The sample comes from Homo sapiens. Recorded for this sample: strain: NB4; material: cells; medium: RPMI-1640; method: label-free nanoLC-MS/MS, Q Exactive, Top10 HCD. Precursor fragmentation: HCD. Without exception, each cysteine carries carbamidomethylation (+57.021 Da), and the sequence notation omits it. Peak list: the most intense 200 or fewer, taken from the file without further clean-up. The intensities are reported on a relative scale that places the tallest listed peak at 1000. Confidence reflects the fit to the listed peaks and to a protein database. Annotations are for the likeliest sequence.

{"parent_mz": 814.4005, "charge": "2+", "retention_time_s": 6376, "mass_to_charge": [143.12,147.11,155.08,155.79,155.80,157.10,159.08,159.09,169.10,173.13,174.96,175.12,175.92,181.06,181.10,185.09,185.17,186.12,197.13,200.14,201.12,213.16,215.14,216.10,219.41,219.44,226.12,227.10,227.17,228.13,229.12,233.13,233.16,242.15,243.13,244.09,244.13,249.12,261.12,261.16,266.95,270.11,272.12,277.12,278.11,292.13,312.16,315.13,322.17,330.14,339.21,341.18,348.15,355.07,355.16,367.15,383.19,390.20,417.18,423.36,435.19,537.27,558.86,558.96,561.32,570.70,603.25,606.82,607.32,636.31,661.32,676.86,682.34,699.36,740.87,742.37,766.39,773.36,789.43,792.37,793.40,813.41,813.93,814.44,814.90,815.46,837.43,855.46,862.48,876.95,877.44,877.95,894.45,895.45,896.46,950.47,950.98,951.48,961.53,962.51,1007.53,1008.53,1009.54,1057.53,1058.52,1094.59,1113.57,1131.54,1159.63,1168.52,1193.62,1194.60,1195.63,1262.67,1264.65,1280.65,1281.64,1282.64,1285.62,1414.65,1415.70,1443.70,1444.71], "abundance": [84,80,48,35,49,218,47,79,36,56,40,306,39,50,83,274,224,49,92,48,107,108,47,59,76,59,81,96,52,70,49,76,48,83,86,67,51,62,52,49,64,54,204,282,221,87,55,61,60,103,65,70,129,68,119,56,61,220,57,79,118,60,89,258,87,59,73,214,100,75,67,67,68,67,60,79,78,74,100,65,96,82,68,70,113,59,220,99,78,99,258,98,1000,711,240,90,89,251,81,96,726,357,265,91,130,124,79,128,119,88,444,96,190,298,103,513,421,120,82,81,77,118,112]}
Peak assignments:
175.12,y1
561.32,y4
837.43,y6
894.45,y7
1007.53,y8
1193.62,y9
1280.65,y10
1443.70,y11
185.09,b2
348.15,b3
435.19,b4
330.14,b3-H2O
417.18,b4-H2O
603.25,b5-H2O
773.36,b7-H2O
157.10,a2
390.20,int FEI
159.09,immonium W
895.45,y7 13C
896.46,y7 13C2
1008.53,y8 13C
1009.54,y8 13C2
1281.64,y10 13C
1282.64,y10 13C2
1444.71,y11 13C
First choice: SPYSWLGFEILCR
P(correct): 99%
Close rivals: none close
Chemical formula: C76H110N18O20S
Mass error: -0.0 ppm
Organism: Homo sapiens
Neutral mass: 1626.786 Da